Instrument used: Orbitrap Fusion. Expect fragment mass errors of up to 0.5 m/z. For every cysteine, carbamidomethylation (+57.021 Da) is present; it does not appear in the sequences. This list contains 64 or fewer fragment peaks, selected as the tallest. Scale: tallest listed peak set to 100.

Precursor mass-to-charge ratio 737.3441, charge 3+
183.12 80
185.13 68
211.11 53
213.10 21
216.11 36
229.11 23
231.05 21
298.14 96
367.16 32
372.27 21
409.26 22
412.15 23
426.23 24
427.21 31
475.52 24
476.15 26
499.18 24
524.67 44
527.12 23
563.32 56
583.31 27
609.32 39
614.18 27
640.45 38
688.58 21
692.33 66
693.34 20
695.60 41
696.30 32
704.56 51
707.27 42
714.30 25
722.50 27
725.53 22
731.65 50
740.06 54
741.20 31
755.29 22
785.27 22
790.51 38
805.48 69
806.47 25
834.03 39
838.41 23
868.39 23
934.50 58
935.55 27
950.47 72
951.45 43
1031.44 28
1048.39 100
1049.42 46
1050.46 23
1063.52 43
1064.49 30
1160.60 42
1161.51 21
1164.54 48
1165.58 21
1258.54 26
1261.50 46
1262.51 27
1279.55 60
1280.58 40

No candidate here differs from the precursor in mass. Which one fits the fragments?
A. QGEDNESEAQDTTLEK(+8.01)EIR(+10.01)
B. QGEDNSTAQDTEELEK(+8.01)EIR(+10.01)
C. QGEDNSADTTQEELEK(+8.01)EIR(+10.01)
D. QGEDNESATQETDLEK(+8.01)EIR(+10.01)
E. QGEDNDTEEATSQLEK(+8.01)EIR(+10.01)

Candidate B. Matching the b and y ions to the spectrum gives 8 for A, 16 for B, 11 for C, 8 for D and 8 for E.

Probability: 99%
Marked peaks: 185.13 [y1] | 298.14 [y2] | 427.21 [y3] | 563.32 [y4] | 692.33 [y5] | 805.48 [y6] | 934.50 [y7] | 1063.52 [y8] | 1164.54 [y9] | 583.31 [y9++] | 1279.55 [y10] | 640.45 [y10++] | 704.56 [y11++] | 740.06 [y12++] | 790.51 [y13++] | 834.03 [y14++] | 409.26 [y3-H2O] | 412.15 [b4-H2O] | 527.12 [b5-NH3] | 614.18 [b6-NH3] | 714.30 [b7-H2O] | 785.27 [b8-H2O] | 731.65 [precursor-H2O+++] | 693.34 [y5 13C] | 806.47 [y6 13C] | 935.55 [y7 13C] | 1064.49 [y8 13C] | 1165.58 [y9 13C] | 1280.58 [y10 13C]